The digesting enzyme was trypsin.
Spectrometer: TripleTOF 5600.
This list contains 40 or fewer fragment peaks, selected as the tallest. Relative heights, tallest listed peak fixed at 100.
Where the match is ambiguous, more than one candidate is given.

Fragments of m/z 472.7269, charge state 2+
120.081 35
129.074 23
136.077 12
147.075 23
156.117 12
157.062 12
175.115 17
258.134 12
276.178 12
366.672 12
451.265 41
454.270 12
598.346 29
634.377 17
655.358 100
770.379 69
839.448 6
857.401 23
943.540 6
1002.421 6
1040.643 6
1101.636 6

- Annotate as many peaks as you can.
  y3 = 451.265 | y4 = 598.346 | y5 = 655.358 | y6 = 770.379 | y7 = 857.401 | b2-H2O = 157.062 | a2 = 147.075 | Imm-F = 120.081 | Imm-Y = 136.077

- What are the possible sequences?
  - SSDGFYIR (99%)

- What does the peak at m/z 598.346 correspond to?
  The peak at m/z 598.346 belongs to y4, i.e. the last 4 residues (FYIR), charge 1+.